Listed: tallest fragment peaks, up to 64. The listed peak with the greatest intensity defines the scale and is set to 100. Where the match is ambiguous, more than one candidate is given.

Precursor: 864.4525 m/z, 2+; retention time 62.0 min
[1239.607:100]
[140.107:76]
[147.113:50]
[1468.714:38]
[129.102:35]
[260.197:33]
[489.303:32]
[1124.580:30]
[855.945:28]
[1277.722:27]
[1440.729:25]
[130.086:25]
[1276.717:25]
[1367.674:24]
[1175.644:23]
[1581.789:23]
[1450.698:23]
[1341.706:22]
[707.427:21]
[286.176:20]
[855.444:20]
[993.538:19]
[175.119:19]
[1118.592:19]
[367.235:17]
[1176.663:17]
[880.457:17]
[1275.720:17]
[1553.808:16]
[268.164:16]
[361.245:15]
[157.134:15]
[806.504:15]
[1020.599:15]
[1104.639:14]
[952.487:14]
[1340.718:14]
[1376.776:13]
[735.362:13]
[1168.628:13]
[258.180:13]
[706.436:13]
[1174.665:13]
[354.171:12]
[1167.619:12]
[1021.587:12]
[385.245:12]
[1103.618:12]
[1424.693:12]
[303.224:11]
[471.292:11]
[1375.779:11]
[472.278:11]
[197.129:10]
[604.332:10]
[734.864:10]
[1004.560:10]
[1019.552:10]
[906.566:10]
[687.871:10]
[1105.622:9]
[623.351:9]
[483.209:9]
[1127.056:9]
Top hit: (pyro)-QLEEQLRIMDQTLK 0.99
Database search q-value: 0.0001
Observed mass: 1726.890 Da
Peak annotations: 129.10 -> y1-H2O, 130.09 -> y1-NH3, 147.11 -> y1, 197.13 -> a2, 260.20 -> y2, 354.17 -> b3, 361.25 -> y3, 471.29 -> y4-H2O, 472.28 -> y4-NH3, 483.21 -> b4, 489.30 -> y4, 604.33 -> y5, 623.35 -> y10 2+, 687.87 -> y11 2+, 734.86 -> b12 2+, 735.36 -> y6, 855.44 -> precursor-H2O 2+, 855.95 -> precursor-NH3 2+, 880.46 -> b7, 993.54 -> b8, 1004.56 -> y8, 1124.58 -> b9, 1239.61 -> b10, 1367.67 -> b11, 1450.70 -> b12-H2O, 1468.71 -> b12, 1553.81 -> a13, 1581.79 -> b13

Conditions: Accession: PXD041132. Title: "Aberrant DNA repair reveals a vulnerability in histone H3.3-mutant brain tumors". The origin of the sample is Homo sapiens. Experimental condition: strain: U2OS; material: cells (histone gel bands from total extract). Protein digestion was performed with trypsin. Instrument: Q Exactive HF (fragmentation by HCD).